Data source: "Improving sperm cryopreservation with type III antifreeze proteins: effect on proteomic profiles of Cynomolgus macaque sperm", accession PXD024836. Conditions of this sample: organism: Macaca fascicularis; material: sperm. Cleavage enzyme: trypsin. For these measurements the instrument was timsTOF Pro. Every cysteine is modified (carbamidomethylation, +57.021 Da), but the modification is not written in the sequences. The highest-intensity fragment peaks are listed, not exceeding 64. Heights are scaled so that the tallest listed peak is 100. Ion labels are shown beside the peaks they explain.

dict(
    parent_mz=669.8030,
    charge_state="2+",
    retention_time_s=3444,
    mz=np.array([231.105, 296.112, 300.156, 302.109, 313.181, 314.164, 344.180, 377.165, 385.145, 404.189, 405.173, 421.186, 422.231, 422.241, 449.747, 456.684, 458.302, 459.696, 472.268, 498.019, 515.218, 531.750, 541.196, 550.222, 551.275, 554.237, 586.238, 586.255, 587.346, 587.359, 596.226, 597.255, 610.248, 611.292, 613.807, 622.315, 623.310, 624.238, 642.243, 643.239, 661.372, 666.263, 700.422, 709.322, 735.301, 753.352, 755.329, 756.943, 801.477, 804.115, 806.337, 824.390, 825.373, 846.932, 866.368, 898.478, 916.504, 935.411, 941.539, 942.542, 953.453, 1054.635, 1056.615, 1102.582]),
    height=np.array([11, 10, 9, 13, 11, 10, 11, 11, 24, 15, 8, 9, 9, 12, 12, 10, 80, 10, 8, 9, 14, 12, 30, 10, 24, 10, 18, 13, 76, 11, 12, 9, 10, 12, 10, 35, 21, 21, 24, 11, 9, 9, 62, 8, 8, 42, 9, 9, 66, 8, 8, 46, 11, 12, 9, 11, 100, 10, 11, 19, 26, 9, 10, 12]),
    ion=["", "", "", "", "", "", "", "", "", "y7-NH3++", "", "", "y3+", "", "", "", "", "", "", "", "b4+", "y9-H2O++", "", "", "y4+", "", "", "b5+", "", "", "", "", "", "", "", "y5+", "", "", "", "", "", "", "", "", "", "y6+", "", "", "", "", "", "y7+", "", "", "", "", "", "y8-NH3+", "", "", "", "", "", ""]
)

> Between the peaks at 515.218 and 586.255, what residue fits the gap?
The match is alanine (A): gap 71.037, residue mass 71.037.

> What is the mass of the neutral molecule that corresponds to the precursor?
Mass (neutral) 1337.591 Da, computed as (m/z − 1.00728) × 2.

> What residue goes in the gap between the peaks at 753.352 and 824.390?
They sit 71.038 apart, and that matches alanine (A) (residue mass 71.037).

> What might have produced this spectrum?
[Gln->pyro-Glu]-QFQQAMAEFQK
ID confidence: 99%

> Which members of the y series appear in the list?
y3, y4, y5, y6 and y7.

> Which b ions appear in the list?
b4 and b5.